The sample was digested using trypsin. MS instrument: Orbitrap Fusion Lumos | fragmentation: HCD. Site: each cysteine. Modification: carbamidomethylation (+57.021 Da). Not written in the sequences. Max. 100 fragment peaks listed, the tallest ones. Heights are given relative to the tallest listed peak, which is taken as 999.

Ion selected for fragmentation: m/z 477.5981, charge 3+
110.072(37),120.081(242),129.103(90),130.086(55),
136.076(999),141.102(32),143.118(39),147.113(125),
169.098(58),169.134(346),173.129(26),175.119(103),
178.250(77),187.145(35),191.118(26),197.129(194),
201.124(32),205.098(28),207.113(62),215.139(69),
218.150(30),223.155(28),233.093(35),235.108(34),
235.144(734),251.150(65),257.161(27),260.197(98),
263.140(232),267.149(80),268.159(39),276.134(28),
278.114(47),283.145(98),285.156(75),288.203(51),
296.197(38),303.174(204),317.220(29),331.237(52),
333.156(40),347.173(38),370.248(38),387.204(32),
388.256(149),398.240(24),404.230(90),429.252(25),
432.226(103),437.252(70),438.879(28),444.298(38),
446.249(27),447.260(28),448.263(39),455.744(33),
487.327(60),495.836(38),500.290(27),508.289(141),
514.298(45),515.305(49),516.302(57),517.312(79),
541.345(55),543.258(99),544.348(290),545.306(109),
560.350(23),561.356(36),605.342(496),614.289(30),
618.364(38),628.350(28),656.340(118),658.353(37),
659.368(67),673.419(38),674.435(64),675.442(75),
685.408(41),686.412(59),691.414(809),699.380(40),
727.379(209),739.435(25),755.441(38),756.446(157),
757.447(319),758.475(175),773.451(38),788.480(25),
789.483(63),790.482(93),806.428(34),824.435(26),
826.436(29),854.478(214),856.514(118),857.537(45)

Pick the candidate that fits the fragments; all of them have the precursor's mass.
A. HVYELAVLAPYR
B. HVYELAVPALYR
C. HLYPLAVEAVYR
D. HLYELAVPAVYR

Which one? D, HLYELAVPAVYR.

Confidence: 0.99
Peak annotations: 110.072 (imm. H), 136.076 (imm. Y), 175.119 (y_1), 223.155 (a_2), 251.150 (b_2), 303.174 (y_5^2), 437.252 (y_3), 500.290 (y_9-18^2), 508.289 (y_4), 543.258 (b_4), 605.342 (y_5), 628.350 (a_5), 656.340 (b_5), 699.380 (a_6), 727.379 (b_6)